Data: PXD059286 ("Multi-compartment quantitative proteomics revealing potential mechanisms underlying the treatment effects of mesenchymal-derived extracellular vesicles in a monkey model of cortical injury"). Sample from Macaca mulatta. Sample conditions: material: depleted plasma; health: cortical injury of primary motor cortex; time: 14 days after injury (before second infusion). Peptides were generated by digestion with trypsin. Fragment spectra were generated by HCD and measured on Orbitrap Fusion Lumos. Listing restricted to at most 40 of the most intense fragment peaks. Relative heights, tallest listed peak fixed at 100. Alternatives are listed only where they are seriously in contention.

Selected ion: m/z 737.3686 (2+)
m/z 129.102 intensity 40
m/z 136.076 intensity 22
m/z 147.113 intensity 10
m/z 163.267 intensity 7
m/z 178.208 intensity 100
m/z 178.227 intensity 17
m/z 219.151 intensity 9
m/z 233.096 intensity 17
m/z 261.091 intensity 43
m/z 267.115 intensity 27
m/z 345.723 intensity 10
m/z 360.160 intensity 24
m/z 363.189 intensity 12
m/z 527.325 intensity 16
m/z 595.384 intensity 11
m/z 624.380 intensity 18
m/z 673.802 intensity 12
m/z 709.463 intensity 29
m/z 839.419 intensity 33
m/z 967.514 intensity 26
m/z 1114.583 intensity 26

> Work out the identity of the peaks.
| m/z | ion |
|---|---|
| 147.113 | y1 +K |
| 363.189 | y3 +SE |
| 839.419 | y7 |
| 967.514 | y8 +K |
| 1114.583 | y9 +F |
| 261.091 | b2 +ME |
| 360.160 | b3 +V |
| 129.102 | y1-H2O |
| 233.096 | a2 |

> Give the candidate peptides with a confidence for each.
MEVFKFDTISEK
Probability: 0.99